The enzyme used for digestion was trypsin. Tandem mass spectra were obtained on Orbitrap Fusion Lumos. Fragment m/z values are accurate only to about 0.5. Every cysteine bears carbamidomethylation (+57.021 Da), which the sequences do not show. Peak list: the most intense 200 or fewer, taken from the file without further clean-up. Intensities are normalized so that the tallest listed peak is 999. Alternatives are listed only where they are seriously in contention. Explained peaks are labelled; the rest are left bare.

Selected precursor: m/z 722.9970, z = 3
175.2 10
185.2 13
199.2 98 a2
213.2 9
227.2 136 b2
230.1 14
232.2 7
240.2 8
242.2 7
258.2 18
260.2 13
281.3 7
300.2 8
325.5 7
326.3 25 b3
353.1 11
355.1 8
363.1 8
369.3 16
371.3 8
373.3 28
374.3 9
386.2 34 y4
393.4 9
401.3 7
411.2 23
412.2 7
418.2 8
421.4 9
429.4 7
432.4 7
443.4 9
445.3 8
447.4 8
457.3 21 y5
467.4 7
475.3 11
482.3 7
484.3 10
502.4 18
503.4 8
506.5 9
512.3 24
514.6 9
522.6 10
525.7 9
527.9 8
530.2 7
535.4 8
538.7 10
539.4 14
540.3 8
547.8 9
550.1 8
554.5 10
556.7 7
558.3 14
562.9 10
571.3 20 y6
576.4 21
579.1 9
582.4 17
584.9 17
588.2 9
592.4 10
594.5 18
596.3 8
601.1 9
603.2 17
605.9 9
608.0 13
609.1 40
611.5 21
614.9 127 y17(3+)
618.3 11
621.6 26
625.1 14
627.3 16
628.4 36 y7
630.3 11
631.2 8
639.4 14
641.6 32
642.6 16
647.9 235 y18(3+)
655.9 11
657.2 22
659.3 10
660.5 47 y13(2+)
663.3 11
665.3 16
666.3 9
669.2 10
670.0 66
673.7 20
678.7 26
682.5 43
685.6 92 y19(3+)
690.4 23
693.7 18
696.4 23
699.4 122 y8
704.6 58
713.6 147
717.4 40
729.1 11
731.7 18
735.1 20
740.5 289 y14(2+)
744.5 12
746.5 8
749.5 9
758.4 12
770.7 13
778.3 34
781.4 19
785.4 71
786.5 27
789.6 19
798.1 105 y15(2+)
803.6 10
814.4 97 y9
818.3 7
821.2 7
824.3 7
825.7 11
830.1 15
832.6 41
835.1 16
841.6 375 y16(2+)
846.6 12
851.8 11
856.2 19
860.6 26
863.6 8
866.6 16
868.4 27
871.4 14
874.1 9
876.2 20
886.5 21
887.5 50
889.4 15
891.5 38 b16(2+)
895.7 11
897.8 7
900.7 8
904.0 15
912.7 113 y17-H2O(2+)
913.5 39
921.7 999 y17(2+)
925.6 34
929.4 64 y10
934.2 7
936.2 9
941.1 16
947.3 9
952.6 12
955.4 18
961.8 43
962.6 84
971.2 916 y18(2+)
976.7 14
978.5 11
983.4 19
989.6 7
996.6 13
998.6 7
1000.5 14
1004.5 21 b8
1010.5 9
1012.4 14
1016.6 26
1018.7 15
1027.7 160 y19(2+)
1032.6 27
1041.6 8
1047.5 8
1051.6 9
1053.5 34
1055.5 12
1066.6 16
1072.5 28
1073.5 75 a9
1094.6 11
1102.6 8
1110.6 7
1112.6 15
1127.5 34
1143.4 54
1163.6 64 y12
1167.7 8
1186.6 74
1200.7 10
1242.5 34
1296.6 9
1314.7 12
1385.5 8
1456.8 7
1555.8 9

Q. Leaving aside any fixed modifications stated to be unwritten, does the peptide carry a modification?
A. Negative.

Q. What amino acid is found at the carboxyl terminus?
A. Arginine (R)

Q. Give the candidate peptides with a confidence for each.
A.
1. LLVCSDCRPHDDAGNAPGGR (prob. 99%)

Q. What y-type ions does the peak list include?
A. y4, y5, y6, y7, y8, y9, y10, y12, y13, y14, y15, y16, y17, y18 and y19.